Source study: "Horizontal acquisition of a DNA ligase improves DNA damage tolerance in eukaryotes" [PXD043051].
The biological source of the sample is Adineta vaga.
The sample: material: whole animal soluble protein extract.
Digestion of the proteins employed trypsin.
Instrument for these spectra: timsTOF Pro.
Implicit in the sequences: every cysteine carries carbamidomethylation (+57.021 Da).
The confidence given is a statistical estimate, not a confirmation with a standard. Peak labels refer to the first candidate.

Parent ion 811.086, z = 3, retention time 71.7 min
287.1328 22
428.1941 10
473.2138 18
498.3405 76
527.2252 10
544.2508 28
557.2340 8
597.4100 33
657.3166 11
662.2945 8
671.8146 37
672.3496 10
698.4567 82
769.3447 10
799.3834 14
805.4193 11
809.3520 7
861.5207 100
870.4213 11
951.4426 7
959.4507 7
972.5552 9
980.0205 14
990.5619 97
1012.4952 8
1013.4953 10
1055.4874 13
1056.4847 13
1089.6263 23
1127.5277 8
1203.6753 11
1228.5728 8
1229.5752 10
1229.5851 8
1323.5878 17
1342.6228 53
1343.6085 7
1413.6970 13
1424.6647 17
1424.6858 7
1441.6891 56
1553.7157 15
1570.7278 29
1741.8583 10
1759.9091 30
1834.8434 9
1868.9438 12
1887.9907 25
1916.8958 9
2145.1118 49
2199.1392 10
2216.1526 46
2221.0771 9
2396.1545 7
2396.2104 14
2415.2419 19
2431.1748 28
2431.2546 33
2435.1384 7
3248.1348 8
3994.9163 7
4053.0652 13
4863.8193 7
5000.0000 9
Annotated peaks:
| m/z | ion |
|---|---|
| 861.5207 | y7 |
| 990.5619 | y8 |
| 698.4567 | y6 |
| 498.3405 | y4 |
| 1441.6891 | b13 |
| 1342.6228 | b12 |
| 2145.1118 | y18 |
| 2216.1526 | y19 |
| 671.8146 | b12²⁺ |
| 2431.2546 | parent |
| 597.4100 | y5 |
| 1759.9091 | y15 |
| 1570.7278 | b14 |
| 544.2508 | b5 |
| 1887.9907 | y16 |
| 1089.6263 | y9 |
| 287.1328 | b3 |
| 473.2138 | b4 |
| 1424.6647 | b13-NH3 |
| 1553.7157 | b14-NH3 |
| 980.0205 | y17²⁺ |
| 1413.6970 | a13 |
| 805.4193 | parent-NH3³⁺ |
| 1203.6753 | y10 |
| 527.2252 | b5-NH3 |
| 1229.5752 | b11 iso1 |
| 672.3496 | b6 |
| 2199.1392 | y19-NH3 |
| 428.1941 | internal PGWS |
| 972.5552 | y8-H2O |
| 1916.8958 | b17-NH3 |
| 1834.8434 | b16 |
| 557.2340 | internal PGWSE |
| 1229.5851 | b11 iso1 |
| 1012.4952 | b9 |
| 1228.5728 | b11 |
Possible peptides:
#1 TNAWAKPGWSENVEYTVPLIR | secure
Calculated mass: 2430.2332 Da; Order not fixed by the main ion series: T1-N2, P7-W9, S10-E11, P18-R21